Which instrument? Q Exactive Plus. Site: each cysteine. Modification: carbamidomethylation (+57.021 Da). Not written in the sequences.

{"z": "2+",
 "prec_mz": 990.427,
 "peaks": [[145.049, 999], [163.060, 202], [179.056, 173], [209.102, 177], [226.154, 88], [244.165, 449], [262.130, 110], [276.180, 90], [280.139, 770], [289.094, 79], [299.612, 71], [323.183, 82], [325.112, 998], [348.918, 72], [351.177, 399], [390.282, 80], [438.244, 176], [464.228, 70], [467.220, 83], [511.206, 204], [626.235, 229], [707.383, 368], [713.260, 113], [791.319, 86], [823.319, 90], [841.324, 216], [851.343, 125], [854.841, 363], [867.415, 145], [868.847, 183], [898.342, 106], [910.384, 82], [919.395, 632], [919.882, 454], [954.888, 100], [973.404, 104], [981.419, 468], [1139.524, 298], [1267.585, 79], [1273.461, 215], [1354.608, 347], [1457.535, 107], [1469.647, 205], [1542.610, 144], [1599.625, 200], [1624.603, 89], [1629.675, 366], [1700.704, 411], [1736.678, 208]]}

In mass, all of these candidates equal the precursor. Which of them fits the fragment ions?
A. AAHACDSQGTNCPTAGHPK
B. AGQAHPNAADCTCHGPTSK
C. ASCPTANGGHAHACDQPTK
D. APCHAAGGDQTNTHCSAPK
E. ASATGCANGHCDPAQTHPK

A - AAHACDSQGTNCPTAGHPK.

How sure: very high
Peak identities: 244.17 y(2) | 438.24 y(4) | 707.38 y(7) | 867.42 y(8) | 1139.52 y(11) | 1267.59 y(12) | 1354.61 y(13) | 1469.65 y(14) | 1629.68 y(15) | 1700.70 y(16) | 919.40 y(17) 2+ | 280.14 b(3) | 351.18 b(4) | 511.21 b(5) | 626.24 b(6) | 713.26 b(7) | 841.32 b(8) | 898.34 b(9) | 1273.46 b(12) | 1542.61 b(15) | 1599.63 b(16) | 1736.68 b(17) | 868.85 b(17) 2+ | 226.15 y(2)-H2O | 910.38 y(17)-H2O 2+ | 262.13 b(3)-H2O | 823.32 b(8)-H2O | 791.32 b(16)-H2O 2+ | 323.18 a(4) | 209.10 internal AH | 464.23 internal PTAGH | 919.88 y(17) 2+ iso1